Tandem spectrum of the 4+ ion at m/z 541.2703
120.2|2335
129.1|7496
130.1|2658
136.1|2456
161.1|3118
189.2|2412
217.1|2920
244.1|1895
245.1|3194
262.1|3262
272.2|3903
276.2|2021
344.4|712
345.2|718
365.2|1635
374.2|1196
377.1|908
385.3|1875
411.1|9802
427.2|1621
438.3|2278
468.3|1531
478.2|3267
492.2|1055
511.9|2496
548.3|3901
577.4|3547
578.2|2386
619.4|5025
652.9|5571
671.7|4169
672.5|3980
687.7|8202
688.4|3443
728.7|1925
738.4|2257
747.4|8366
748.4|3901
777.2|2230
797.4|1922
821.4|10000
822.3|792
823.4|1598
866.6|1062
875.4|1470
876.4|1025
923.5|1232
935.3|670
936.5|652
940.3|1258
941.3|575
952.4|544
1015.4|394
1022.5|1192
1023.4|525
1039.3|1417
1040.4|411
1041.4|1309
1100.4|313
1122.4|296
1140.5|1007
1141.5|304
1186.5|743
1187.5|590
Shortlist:
1) TSQDHVDEEVFKQAYIPR	very strong, 99%
PTMs: none
Molecular formula: C95H144N26O32
Error: +3.7 ppm
Cleavages seen: 12 of 17
Source protein: Serine/threonine-protein kinase RIO1 (Riok1, Q922Q2)
Protein positions: 414-431
Neutral mass: 2161.052 Da
Residues whose order the peaks leave open: D4-H5, V6-E9, P17-R18
Interpreted peaks: 120.2 (imm F), 136.1 (imm Y), 161.1 (a2), 189.2 (b2), 272.2 (y2), 374.2 (y6^2+), 385.3 (y3), 438.3 (y7^2+), 511.9 (y8^2+), 548.3 (y4), 619.4 (y5), 687.7 (y17^3+), 747.4 (y6), 748.4 (y6 isotope), 797.4 (y13^2+), 875.4 (y7), 876.4 (y7 isotope), 923.5 (y15^2+), 1041.4 (b9), 1122.4 (b10-H2O), 1140.5 (b10), 1141.5 (b10 isotope)

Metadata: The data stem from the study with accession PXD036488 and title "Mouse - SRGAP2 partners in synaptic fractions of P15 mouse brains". organism=Mus musculus. The sample: strain: Swiss; material: brain synaptic membrane fraction; time: postnatal day 15; extract: co-immunoprecipitation, on-bead tryptic digest. Digest: trypsin. Spectra were recorded on Orbitrap Fusion using HCD fragmentation. Fragment tolerance: 0.5 m/z.